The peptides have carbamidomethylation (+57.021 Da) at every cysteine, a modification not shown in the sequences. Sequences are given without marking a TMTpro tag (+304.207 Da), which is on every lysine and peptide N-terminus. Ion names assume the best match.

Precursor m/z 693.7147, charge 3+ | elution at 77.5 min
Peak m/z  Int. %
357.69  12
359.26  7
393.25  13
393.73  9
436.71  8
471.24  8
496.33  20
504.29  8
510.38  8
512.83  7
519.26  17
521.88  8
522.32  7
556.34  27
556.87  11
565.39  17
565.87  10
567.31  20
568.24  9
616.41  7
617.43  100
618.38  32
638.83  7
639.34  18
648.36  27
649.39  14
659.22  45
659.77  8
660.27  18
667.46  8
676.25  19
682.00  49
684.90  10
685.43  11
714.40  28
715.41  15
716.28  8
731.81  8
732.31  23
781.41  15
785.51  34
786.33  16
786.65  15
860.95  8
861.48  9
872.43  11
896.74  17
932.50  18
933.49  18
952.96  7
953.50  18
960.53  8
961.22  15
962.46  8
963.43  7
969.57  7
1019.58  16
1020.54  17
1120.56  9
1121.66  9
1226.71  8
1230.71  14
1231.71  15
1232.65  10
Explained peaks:
mz,ion
357.69,y6++ or b5++
359.26,y3
393.25,y7++ or b6++
496.33,y4
504.29,b3
510.38,y9++
521.88,b9-H2O++
565.39,b10-H2O++
567.31,y5
568.24,y5 iso1
617.43,b4
618.38,b4 iso1
714.40,y6
715.41,y6 iso1
731.81,y14++
785.51,y7 or b6
860.95,b15++
872.43,b7
896.74,b16++
932.50,y8
953.50,b17++
1019.58,y9
1120.56,y10
Ranking:
- AAGLPASSTSFAFAHALR	confident, 99%
Chemical formula: C88[13C]7H148N24[15N]2O26; Error: -0.5 ppm; Explained intensity: 43%; Bonds covered: 12 of 17; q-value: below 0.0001; Protein: Decarboxylase (KY5_2967c, A0A291Q925); Neutral mass: 2078.122 Da; Residues the ladder does not order: A1-G3, P5-S7, F11-A12

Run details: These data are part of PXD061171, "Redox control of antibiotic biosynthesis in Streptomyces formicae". Material from Streptomyces formicae was analysed. Sample conditions: material: whole-cell biomass; medium: SFM agar; time: 5 days growth. The protein sample was treated with trypsin for digestion. Acquired on Orbitrap Eclipse with CID. Low-resolution MS/MS; allow 0.5 m/z on fragment masses.